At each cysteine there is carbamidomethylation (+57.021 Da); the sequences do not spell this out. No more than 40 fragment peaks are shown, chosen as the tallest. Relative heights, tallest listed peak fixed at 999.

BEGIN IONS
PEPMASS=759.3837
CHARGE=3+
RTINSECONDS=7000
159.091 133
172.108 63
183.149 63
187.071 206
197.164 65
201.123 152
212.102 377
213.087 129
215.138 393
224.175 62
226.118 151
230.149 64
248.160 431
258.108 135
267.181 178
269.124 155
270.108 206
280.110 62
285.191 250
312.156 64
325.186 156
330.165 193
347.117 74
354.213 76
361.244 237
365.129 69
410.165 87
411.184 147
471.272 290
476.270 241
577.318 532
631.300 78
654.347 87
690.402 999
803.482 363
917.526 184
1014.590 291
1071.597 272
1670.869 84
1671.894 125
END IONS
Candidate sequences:
* (+43.01)-KIWCFGPDGTGPNILTDITK | firm
Calculated monoisotopic mass: 2275.1307 Da; Precursor error: -0.6 ppm; Bond coverage: 13 of 19; From protein: Elongation factor 2 (EEF2, P13639); Taxon: Homo sapiens
Assignments:
159.091	immonium W
172.108	b1
212.102	internal PN
213.087	internal PD
215.138	internal LT
230.149	y2-18
248.160	y2
267.181	b2-18
269.124	internal GPN
270.108	internal GPD
285.191	b2
312.156	internal LTD-18
325.186	internal PNI
330.165	internal LTD
347.117	internal WC
361.244	y3
365.129	internal CFG
471.272	b3
476.270	y4
577.318	y5
631.300	b4
654.347	internal PNILTD
690.402	y6
803.482	y7
917.526	y8
1014.590	y9
1071.597	y10

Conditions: Sample species: Homo sapiens. Recorded for this sample: material: cultured cells; fraction: HILIC fraction 10. The digest was prepared with trypsin. MS/MS fragmentation: HCD.